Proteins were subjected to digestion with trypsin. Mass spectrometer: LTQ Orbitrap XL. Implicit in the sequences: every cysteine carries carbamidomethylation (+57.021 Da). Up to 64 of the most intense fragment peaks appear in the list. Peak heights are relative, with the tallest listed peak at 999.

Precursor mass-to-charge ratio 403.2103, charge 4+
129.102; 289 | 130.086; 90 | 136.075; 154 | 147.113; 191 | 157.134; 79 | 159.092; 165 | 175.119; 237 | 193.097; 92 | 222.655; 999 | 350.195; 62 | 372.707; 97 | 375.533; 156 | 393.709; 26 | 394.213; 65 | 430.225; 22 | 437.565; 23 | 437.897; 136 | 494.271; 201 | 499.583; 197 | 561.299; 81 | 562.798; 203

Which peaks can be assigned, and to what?
175.119 is y1; 222.655 is y3^2+; 372.707 is y6^2+; 430.225 is y7^2+; 494.271 is y8^2+; 562.798 is y9^2+; 375.533 is y9^3+; 437.565 is y10^3+; 499.583 is y12^3+; 157.134 is a2; 159.092 is W immonium

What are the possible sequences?
LADWHKDNADIRR
Probability correct: 99%

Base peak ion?
m/z 222.655 is y3^2+: the last 3 residues (IRR), charge 2+.

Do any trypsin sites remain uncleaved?
The enzyme failed to cut after K6 and R12, giving a count of 2.

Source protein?
Acetyltransferase, GNAT family (PP_4018, Q88FR5), residues 8 to 20.